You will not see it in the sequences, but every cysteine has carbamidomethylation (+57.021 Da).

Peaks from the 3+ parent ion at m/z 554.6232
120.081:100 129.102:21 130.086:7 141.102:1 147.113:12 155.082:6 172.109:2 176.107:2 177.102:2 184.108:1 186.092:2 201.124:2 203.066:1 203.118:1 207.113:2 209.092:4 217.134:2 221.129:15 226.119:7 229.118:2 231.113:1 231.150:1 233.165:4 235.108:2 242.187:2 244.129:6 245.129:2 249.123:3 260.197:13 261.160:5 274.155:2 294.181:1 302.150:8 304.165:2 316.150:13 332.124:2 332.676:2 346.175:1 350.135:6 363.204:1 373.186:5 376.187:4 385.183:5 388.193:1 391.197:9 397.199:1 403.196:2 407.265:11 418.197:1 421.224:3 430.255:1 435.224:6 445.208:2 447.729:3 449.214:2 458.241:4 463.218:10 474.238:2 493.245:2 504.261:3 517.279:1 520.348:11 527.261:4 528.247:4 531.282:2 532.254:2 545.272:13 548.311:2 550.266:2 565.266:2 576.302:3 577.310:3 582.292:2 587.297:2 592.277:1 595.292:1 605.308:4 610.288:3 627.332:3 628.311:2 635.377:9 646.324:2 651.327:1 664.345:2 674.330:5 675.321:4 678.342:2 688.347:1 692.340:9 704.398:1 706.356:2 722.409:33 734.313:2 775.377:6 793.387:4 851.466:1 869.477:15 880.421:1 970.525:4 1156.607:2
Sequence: DKFPGFTFSDLFLK, probability 0.99
Modified residues: none
Chemical formula: C82H116N16O21
Calculated monoisotopic mass: 1660.8501 Da
Precursor mass error: -1.4 ppm
Matched intensity: 81%
Cleavages seen: 11 of 13
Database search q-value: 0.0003
Observed mass: 1660.848 Da
Order not shown by the fragments: D1-K2, P4-G5
Ions assigned:
- 120.081: immonium F
- 129.102: y1-H2O
- 130.086: y1-NH3
- 147.113: y1
- 155.082: PG internal
- 201.124: DL-CO internal
- 203.066: SD internal
- 207.113: FS-CO internal
- 217.134: FP-CO internal
- 221.129: FT-CO internal
- 226.119: b2-H2O
- 229.118: DL internal
- 231.113: FT-H2O internal
- 233.165: LF-CO internal
- 235.108: FS internal
- 242.187: y2-H2O
- 244.129: b2
- 245.129: FP internal
- 249.123: FT internal
- 260.197: y2
- 261.160: LF internal
- 302.150: FPG internal
- 316.150: SDL internal
- 332.124: FSD-H2O internal
- 350.135: FSD internal
- 363.204: a3
- 373.186: b3-H2O
- 376.187: DLF internal
- 388.193: b7-H2O++
- 391.197: b3
- 397.199: b7++
- 403.196: PGFT internal
- 407.265: y3
- 463.218: FSDL internal
- 517.279: a5
- 520.348: y4
- 527.261: b5-H2O
- 528.247: b5-NH3
- 545.272: b5
- 550.266: PGFTF internal
- 627.332: y11-H2O++
- 635.377: y5
- 664.345: a6
- 674.330: b6-H2O
- 692.340: b6
- 704.398: y6-H2O
- 722.409: y6
- 775.377: b7-H2O
- 793.387: b7
- 851.466: y7-H2O
- 869.477: y7
- 970.525: y8
- 1156.607: y10-H2O

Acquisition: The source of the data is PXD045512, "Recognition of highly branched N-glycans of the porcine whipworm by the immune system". The sample is from Trichuris suis. The enzyme used for digestion was trypsin. For these measurements the instrument was Q Exactive.